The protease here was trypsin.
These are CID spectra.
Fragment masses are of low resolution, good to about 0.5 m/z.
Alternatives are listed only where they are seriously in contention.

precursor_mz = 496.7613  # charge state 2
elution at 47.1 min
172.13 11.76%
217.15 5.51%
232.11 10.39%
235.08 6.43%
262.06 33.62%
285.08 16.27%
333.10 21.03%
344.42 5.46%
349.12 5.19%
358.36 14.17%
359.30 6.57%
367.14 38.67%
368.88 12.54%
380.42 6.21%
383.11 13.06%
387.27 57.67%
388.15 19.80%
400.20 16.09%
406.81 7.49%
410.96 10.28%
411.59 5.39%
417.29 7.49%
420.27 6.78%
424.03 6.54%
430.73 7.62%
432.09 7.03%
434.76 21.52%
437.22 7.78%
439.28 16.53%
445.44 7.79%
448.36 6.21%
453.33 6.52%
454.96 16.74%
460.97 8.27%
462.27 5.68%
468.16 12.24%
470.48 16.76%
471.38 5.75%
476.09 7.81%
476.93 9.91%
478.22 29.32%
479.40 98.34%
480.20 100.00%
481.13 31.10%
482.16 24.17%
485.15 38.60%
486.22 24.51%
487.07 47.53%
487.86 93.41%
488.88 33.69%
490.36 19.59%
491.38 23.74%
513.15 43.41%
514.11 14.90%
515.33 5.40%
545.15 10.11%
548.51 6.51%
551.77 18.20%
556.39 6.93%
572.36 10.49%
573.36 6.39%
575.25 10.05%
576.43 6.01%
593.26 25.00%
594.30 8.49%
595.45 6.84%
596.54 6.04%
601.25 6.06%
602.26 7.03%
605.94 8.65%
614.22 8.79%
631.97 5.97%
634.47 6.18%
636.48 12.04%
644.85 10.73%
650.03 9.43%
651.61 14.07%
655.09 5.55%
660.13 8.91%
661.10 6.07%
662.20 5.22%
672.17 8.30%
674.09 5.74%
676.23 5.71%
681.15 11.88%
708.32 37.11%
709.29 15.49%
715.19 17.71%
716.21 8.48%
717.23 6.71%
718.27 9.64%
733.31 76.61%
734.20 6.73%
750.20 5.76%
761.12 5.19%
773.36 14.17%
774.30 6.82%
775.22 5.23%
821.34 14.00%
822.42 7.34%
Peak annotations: 232.11 = y2, 333.10 = y3, 480.20 = y4, 593.26 = y5, 708.32 = y6, 821.34 = y7, 468.16 = y8++, 172.13 = b2, 285.08 = b3, 400.20 = b4, 513.15 = b5, 462.27 = y4-H2O, 575.25 = y5-H2O, 383.11 = b4-NH3, 487.86 = p-H2O++, 481.13 = y4 iso1, 514.11 = b5 iso1, 594.30 = y5 iso1, 709.29 = y6 iso1, 822.42 = y7 iso1
Candidate: GNLDIFTGR [99%]
Chemical formula: C43H69N13O14 | Monoisotopic mass: 991.5087 Da | Precursor mass error: -0.7 ppm | Share of listed intensity explained: 31% | Cleavages seen: 7 of 8 | Precursor neutral mass: 991.508 Da | Residues the ladder does not order: G8-R9